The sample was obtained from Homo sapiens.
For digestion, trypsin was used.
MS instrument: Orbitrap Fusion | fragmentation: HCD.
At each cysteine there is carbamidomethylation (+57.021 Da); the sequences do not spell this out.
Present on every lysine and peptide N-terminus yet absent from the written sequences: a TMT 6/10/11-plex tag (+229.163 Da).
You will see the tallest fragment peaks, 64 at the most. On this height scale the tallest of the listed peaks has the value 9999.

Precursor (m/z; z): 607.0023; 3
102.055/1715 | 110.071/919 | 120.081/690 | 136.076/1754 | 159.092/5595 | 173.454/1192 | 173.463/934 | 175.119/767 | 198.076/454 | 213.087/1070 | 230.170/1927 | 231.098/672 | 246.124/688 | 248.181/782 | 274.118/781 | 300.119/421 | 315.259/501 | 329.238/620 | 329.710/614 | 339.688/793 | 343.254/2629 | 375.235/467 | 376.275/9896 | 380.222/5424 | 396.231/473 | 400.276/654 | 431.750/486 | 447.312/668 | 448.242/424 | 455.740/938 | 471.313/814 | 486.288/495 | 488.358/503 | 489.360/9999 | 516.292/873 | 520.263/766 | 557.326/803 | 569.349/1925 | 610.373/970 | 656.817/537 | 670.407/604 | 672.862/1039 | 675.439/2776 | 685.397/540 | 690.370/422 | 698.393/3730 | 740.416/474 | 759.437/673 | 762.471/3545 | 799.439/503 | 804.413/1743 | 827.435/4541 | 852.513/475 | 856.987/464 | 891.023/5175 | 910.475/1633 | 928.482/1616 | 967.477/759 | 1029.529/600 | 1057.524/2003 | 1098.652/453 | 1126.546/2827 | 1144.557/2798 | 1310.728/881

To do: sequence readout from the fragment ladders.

The neutral mass calculated from the precursor m/z 607.0023 and charge 3+ is 1817.985 Da.

y series, C-terminal residue first, counted from water plus a proton (19.018):
y1 376.275: +357.257 = K(+229.16)
y2 489.360: +113.085 = L/I
y3 675.439: +186.079 = W
y4 762.471: +87.032 = S
Whole peptide (MH+) minus the last y ion: 1056.52 = an unresolved gap

b series from the N-terminal end, starting value H+ (1.007):
b1 343.254: +342.247 = L/I with the terminal +229.16
b3 569.349: +226.095 = a gap that fits E + P (order open)
b4 698.393: +129.044 = E
b5 827.435: +129.042 = E
b6 928.482: +101.047 = T
b7 1057.524: +129.042 = E
b8 1144.557: +87.033 = S
Going from the last b ion to the whole peptide (MH+ minus water): 656.42 = an unresolved gap

Partial sequence: L{226.095}EETESWLK. Leu and Ile weigh the same, so both are written L.

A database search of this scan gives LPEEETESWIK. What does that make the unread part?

226.095 Da is PE, whose residues add up to 226.095.
Peptide mass: 1817.982 Da (calculated).

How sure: 99%
Annotated peaks:
ion	m/z
imm(E)	102.055
imm(W)	159.092
int. ET-H2O	213.087
intact tag	230.170
int. ET	231.098
int. SW-CO	246.124
int. SW	274.118
a1	315.259
y3-NH3²⁺	329.710
b1	343.254
y1	376.275
y2	489.360
b3	569.349
y3	675.439
b4	698.393
y4	762.471
a5	799.439
b5	827.435
b6-H2O	910.475
b6	928.482
a7	1029.529
b7	1057.524
b8-H2O	1126.546
b8	1144.557